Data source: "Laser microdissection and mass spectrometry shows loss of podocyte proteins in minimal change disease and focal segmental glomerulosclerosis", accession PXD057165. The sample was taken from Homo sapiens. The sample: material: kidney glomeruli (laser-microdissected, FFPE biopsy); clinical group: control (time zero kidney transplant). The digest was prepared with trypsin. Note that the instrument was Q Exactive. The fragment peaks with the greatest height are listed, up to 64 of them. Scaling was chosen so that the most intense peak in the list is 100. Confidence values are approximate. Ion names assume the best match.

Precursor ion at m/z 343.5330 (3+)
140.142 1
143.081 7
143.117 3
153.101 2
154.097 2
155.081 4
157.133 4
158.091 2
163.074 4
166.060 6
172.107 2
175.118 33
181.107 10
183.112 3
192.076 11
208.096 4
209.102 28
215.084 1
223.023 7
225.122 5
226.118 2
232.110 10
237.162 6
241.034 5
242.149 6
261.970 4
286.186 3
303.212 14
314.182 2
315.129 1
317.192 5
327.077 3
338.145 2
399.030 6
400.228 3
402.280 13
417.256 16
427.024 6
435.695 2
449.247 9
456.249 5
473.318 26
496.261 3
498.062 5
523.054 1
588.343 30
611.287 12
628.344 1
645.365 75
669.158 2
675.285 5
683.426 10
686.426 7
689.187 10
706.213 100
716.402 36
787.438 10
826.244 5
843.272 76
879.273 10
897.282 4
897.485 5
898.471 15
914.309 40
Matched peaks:
y1 +R	175.118
y2 +K	303.212
y3 +V	402.280
y4 +A	473.318
y4^2+	237.162
y5 +N[Deamidated]	588.343
y6 +G	645.365
y7 +A	716.402
y8 +A	787.438
b2 +LQ	242.149
y1-NH3	158.091
y2-NH3	286.186
y6-NH3	628.344
y9-NH3	898.471
b2-NH3	225.122
internal AAGN[Deamidated]	315.129
Leading candidate: LQAAGN[Deamidated]AVKR [secure]
Mods: deamidation on N6 | Calculated mass: 1027.5774 Da | Mass error: -0.3 ppm | Explained intensity: 37% | Bonds covered: 8 of 9 | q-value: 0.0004 | Residues the ladder does not order: L1-Q2